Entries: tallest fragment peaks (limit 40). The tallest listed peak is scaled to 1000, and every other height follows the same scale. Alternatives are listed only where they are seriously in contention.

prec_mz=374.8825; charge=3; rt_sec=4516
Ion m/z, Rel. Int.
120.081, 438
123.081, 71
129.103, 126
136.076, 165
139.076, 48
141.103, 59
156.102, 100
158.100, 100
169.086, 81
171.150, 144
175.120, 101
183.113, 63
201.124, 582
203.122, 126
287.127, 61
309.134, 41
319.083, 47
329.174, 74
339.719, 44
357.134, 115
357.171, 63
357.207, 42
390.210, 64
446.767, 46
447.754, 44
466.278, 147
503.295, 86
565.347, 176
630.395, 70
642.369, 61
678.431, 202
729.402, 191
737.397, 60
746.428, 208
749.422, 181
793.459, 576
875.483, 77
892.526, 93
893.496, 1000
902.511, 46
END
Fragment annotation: 466.278: y3 +KRY | 565.347: y4 +V | 678.431: y5 +L | 339.719: y5^2+ | 793.459: y6 +D | 892.526: y7 +V | 446.767: y7^2+ | 203.122: a2 | 136.076: Y immonium
Top candidate: MVVDLVKRY
Assignment confidence: near certain, 99%
Mods: none
Calculated monoisotopic mass: 1121.6267 Da
Precursor mass error: -0.9 ppm
Backbone bonds with an ion: 5 of 8
Species: Homo sapiens
Measured neutral mass: 1121.626 Da
Order not shown by the fragments: M1-V2, K7-Y9

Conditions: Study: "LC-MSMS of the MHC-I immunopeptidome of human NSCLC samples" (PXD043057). This sample is of Homo sapiens origin. Experimental condition: material: lung tumor tissue; clinical group: non-small cell lung carcinoma; extract: MHC class I immunoprecipitation (W6/32), eluted peptides. No protease digestion was performed before the peptides were measured. Mass spectrometer: orbitrap.